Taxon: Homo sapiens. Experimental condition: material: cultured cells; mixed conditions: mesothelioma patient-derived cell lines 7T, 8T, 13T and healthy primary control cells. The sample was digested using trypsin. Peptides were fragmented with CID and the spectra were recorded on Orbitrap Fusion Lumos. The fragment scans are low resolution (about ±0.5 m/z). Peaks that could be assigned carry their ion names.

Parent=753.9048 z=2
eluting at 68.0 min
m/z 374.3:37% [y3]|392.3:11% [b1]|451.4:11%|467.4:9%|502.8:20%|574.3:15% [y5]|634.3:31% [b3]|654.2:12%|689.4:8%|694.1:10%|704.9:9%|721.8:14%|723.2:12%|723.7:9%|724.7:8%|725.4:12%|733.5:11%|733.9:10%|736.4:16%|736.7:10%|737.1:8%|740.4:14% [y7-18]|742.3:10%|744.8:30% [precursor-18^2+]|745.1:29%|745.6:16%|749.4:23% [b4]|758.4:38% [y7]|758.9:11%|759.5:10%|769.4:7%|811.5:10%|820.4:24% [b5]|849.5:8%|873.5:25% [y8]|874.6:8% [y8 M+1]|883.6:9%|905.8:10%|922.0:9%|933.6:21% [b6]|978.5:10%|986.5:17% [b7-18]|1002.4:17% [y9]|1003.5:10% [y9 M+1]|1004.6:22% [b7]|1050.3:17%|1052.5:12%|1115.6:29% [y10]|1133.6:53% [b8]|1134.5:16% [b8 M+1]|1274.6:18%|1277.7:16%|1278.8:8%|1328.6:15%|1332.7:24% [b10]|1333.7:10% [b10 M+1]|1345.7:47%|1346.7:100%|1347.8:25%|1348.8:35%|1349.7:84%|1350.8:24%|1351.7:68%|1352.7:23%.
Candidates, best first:
  [TMTpro]-SLEDALAEAQR 0.99
Mods: a TMTpro tag on the N-terminus; Formula: C57[13C]7H108N16[15N]2O23; Theoretical neutral mass: 1505.8010 Da; Error: -4.0 ppm; Protein: Structural maintenance of chromosomes protein 2 (SMC2, O95347); Position in protein: 298-308; Protein's organism: Homo sapiens; Neutral mass: 1505.795 Da; Order taken from the database: A9-Q10